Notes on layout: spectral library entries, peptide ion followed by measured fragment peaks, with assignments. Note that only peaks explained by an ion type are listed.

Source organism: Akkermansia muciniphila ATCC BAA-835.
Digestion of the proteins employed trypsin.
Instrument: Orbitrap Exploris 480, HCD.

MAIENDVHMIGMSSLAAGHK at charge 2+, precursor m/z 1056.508
110.071(44.42) <immonium H>
129.102(49.01) <y(1)-18>
203.085(23.61) <b(2)>
284.171(26.66) <y(2)>
341.193(40.56) <y(3)>
412.230(35.36) <y(4)>
483.270(30.16) <y(5)>
674.279(38.76) <b(6)>
770.415(21.75) <y(8)>
773.356(15.51) <b(7)>
834.406(16.26) <y(16)^2+>
882.415(18.83) <a(8)>
898.927(18.14) <y(17)^2+>
910.409(71.30) <b(8)>
955.463(17.27) <y(18)^2+>
958.477(100.00) <y(10)>
1041.450(60.84) <b(9)>
1071.562(65.54) <y(11)>
1154.533(47.09) <b(10)>
1202.602(57.44) <y(12)>
1339.656(73.50) <y(13)>
1438.720(19.94) <y(14)>
Confidence: 0.99

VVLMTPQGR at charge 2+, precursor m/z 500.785
101.071(7.42) <immonium Q>
171.149(51.38) <a(2)>
175.119(15.12) <y(1)>
185.165(3.71) <int(VL-28)>
199.144(43.55) <b(2)>
213.159(3.70) <int(VL)>
217.137(8.99) <int(LM-28)>
229.130(2.78) <y(4)^2+>
245.131(5.54) <int(LM)>
270.649(3.27) <y(5)-18^2+>
312.228(10.79) <b(3)>
392.710(6.00) <y(7)-18^2+>
440.224(6.16) <y(4)-17>
457.251(36.38) <y(4)>
558.299(39.90) <y(5)>
671.328(4.77) <y(6)-18>
689.339(56.37) <y(6)>
784.412(5.11) <y(7)-18>
802.423(100.00) <y(7)>
901.495(6.08) <y(8)>
Confidence: 0.99

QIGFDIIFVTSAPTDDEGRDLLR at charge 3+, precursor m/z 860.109
101.071(9.04) <a(1)>
120.081(18.68) <immonium F>
175.119(11.48) <y(1)>
214.155(50.92) <a(2)>
242.150(14.83) <b(2)>
320.124(23.61) <int(GFD)>
401.287(12.49) <y(3)>
429.215(10.50) <b(4)-17>
429.744(10.47) <y(7)^2+>
433.208(6.77) <int(IGFD)>
487.256(9.21) <y(8)^2+>
543.255(15.76) <b(5)-18>
544.240(41.10) <b(5)-17>
643.816(10.18) <y(11)^2+>
657.325(13.81) <b(6)-17>
679.339(8.24) <y(12)^2+>
722.854(12.69) <y(13)^2+>
770.416(7.15) <b(7)-17>
773.380(40.03) <y(14)^2+>
822.913(36.80) <y(15)^2+>
854.112(66.43) <precursor-18^3+>
858.484(12.46) <y(7)>
896.449(100.00) <y(16)^2+>
952.990(77.21) <y(17)^2+>
973.508(8.88) <y(8)>
1009.532(35.91) <y(18)^2+>
1067.052(34.05) <y(19)^2+>
1140.583(12.18) <y(20)^2+>
1169.092(89.88) <y(21)^2+>
1269.604(6.74) <y(11)-17>
Confidence: 0.99

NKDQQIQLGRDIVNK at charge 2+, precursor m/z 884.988
129.102(44.18) <y(1)-18>
226.119(12.22) <b(2)-17>
261.155(30.14) <y(2)>
358.171(18.43) <b(3)>
360.225(13.68) <y(3)>
473.308(11.88) <y(4)>
648.837(11.58) <b(11)^2+>
705.379(12.15) <b(12)^2+>
706.405(16.46) <y(12)^2+>
727.375(12.21) <b(6)>
754.919(20.13) <b(13)^2+>
763.910(17.38) <y(13)^2+>
801.461(22.18) <y(7)>
811.938(26.67) <b(14)^2+>
827.965(12.22) <y(14)^2+>
875.984(55.33) <precursor-18^2+>
876.475(100.00) <precursor-17^2+>
914.547(15.03) <y(8)>
1042.607(30.47) <y(9)>
1155.680(20.58) <y(10)>
1283.719(16.41) <y(11)>
1296.676(12.30) <b(11)>
1411.812(11.67) <y(12)>
1508.816(16.02) <b(13)>
1526.826(15.40) <y(13)>
Confidence: 0.99